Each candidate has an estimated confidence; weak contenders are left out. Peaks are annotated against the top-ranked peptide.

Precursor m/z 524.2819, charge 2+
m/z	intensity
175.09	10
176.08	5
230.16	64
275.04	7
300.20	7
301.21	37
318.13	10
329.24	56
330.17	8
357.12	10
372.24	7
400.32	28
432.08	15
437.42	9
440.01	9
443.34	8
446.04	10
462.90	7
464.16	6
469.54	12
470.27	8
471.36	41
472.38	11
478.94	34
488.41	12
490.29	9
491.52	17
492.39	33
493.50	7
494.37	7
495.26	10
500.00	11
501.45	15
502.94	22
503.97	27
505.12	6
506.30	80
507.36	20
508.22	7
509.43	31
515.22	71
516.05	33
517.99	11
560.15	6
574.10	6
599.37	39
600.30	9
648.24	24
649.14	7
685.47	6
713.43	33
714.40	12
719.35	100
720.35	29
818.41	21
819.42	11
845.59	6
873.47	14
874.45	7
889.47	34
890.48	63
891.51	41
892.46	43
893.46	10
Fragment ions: y1 (175.09) | a1 (301.21) | y2-NH3 (318.13) | b1 (329.24) | a2 (372.24) | b2 (400.32) | a3 (443.34) | b3 (471.36) | b3 isotope (472.38) | precursor-H2O^2+ (515.22) | y4-NH3 (560.15) | b4 (599.37) | b4 isotope (600.30) | y5 (648.24) | y5 isotope (649.14) | a5 (685.47) | b5 (713.43) | b5 isotope (714.40) | y6 (719.35) | y6 isotope (720.35) | b6 (873.47) | b6 isotope (874.45)
Possible peptides:
1. [TMT6plex]-VAAQNC[Carbamidomethyl]R, 99%
Precursor mass error: -0.1 ppm
Explained intensity: 41%
Bonds covered: 6 of 6
Measured neutral mass: 1046.549 Da
Order taken from the database: none

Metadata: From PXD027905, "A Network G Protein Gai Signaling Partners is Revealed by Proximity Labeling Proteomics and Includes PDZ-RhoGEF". The sample was obtained from Homo sapiens. Protein cleavage by trypsin. Acquisition details: instrument Orbitrap Fusion, fragmentation CID. Fragments were measured at unit resolution, so match them within 0.5 m/z.